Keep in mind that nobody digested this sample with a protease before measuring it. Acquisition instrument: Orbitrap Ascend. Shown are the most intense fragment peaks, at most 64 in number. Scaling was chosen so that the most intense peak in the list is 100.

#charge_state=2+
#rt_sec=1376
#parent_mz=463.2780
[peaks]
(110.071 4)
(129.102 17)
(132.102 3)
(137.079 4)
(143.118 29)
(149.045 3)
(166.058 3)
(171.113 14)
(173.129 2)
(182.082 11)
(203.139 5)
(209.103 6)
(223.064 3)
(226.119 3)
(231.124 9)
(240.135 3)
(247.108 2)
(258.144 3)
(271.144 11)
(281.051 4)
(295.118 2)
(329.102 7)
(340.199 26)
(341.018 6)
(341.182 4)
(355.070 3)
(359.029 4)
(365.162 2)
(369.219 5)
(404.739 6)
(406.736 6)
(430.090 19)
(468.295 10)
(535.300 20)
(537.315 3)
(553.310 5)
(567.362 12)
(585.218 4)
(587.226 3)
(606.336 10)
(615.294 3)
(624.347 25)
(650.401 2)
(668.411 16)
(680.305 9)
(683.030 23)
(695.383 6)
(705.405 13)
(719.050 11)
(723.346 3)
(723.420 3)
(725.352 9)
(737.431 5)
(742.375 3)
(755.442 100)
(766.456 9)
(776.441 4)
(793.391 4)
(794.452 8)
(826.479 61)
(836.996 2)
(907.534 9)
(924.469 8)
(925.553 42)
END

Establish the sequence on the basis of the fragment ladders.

Precursor neutral mass is 924.541 Da (m/z 463.2780, charge state 2+).

From the C-terminus, the y series, with water plus one proton (19.018) as its origin:
y1 132.102: +113.084 = L/I
y2 203.139: +71.037 = A
y3 340.199: +137.060 = H
y4 468.295: +128.096 = K
y5 567.362: +99.067 = V
y6 668.411: +101.049 = T
y7 755.442: +87.031 = S
y8 826.479: +71.037 = A
From the end of the y ladder to the whole peptide (MH+): 99.07 = V

The b ions, taken from the N-terminus, build up from a proton (1.007):
b2 171.113: +170.106 = a gap (could be A + V, or G + L/I, in either order)
b3 258.144: +87.031 = S
b? 723.420: +465.276 = a gap of unknown composition
b? 794.452: +71.032 = A
Remainder from the last b ion to MH+ minus water: 113.09 = L/I

The matched sequence, VASTVKHAL, has a theoretical mass of 924.539 Da. The masses do not tell L from I, so that choice is not read from the ladders.

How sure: 0.99
Labelled peaks:
132.102  y1+
203.139  y2+
340.199  y3+
468.295  y4+
567.362  y5+
668.411  y6+
755.442  y7+
826.479  y8+
171.113  b2+
258.144  b3+
723.420  b7+
794.452  b8+
650.401  y6-H2O+
737.431  y7-H2O+
369.219  y7-H2O++
404.739  y8-H2O++
240.135  b3-H2O+
341.182  b4-H2O+
705.405  b7-H2O+
776.441  b8-H2O+
143.118  a2+
766.456  a8+
925.553  prec+
209.103  int HA
110.071  imm(H)